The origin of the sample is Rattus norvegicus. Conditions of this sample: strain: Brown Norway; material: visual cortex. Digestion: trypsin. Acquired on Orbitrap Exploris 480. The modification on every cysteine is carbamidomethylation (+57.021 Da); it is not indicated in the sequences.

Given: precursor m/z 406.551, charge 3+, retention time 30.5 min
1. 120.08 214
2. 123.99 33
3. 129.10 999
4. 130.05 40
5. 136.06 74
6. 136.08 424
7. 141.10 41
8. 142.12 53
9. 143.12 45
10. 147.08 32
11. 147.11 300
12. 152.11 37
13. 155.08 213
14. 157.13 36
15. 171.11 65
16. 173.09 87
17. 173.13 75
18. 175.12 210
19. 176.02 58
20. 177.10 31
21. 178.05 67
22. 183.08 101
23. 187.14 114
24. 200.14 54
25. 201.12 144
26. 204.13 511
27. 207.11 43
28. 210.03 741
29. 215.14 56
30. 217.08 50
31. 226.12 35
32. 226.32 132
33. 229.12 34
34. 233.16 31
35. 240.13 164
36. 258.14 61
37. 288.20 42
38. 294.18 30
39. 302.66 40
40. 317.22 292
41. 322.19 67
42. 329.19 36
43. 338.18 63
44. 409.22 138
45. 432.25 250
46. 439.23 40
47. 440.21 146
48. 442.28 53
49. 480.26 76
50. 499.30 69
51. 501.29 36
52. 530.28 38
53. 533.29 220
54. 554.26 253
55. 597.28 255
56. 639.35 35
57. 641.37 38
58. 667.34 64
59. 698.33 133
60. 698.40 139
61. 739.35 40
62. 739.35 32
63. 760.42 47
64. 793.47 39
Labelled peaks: 147.11 y1; 204.13 y2; 317.22 y3; 432.25 y4; 533.29 y5; 760.42 y7; 129.10 y1-18; 258.14 y5-18(2+); 183.08 b2-18; 440.21 b4-18; 554.26 b5-18; 667.34 b6-18; 173.09 a2
Potential peptides: {"EAEKNLTDLGK": "99%"}
PTMs: none; Matched intensity: 41%; Bond coverage: 6 of 10; Protein's organism: Rattus norvegicus; Precursor neutral mass: 1216.631 Da; Order taken from the database: E1-K4, N5-L6